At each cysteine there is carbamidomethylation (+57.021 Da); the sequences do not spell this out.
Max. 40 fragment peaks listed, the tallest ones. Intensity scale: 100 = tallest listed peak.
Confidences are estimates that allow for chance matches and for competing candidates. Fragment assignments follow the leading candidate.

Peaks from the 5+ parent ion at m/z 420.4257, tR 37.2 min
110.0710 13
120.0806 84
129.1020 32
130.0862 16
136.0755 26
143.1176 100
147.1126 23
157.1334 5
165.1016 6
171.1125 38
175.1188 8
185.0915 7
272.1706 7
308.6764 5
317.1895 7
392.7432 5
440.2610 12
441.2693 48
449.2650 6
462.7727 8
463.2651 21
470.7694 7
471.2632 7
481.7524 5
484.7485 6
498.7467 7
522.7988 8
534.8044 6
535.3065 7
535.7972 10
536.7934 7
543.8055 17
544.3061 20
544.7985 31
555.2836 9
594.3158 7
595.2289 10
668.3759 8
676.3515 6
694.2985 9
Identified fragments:
147.1126 y1
317.1895 y5²⁺
498.7467 b8²⁺
555.2836 b9²⁺
676.3515 b11²⁺
129.1020 y1-H2O
130.0862 y1-NH3
308.6764 y5-NH3²⁺
110.0710 H immonium
120.0806 F immonium
Matches:
#1 FQCRLPGHLLENPNFKK	probable, 90%
Modifications: only the fixed ones; Elemental formula: C95H148N28O24S; Precursor mass error: -1.0 ppm; Bond coverage: 5 of 16; From protein: Metabotropic glutamate receptor 1 (Grm1, P97772); Neutral mass: 2097.092 Da; Stretches of unproven order: F1-H8, L10-E11, P13-K16

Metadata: Species listed for the study: Homo sapiens and Mus musculus. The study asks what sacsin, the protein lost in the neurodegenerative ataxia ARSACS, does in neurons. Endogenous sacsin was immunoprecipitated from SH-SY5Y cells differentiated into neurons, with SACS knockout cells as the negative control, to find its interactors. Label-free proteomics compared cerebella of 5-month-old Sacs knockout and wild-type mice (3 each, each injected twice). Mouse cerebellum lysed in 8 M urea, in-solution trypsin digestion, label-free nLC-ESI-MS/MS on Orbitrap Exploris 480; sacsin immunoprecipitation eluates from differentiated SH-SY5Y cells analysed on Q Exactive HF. Digestion of the proteins employed trypsin. Fragmentation type: HCD.